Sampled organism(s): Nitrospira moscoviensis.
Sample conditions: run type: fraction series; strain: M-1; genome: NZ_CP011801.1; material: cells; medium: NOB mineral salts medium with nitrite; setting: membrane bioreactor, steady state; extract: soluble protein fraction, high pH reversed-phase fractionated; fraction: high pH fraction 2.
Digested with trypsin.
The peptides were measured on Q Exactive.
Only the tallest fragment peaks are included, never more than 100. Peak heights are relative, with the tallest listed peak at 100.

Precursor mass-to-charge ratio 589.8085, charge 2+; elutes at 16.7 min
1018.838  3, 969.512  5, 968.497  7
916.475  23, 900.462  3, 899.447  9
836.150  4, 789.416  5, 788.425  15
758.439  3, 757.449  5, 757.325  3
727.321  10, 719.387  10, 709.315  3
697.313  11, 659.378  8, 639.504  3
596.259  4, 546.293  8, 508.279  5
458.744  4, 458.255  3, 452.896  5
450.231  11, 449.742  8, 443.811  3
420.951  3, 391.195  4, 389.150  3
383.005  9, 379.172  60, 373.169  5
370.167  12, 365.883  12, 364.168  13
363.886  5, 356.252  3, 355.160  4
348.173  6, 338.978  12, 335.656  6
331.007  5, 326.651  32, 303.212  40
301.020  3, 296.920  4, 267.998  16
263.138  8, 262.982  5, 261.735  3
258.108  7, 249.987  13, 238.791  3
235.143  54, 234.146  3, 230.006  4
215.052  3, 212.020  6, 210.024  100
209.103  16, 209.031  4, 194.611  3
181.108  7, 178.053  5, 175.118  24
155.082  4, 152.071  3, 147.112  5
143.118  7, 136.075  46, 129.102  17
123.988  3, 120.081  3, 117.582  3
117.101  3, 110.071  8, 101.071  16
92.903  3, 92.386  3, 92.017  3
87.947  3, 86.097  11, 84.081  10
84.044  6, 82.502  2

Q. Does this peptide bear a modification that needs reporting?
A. The answer is no.

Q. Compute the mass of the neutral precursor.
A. 1177.602 Da [(m/z − 1.00728) × 2].

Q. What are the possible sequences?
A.
1. YVQELQDKR	firm, 99%

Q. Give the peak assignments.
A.
  175.118 y1 +R
  303.212 y2 +K
  546.293 y4 +QD
  659.378 y5 +L
  788.425 y6 +E
  916.475 y7 +Q
  458.744 y7^2
  508.279 y8^2 +V
  263.138 b2 +YV
  391.195 b3 +Q
  899.447 y7-17
  449.742 y7-18^2
  450.231 y7-17^2
  235.143 a2
  84.044 E-18 immonium
  84.081 K-17 immonium
  86.097 L/I immonium
  101.071 Q immonium
  136.075 Y immonium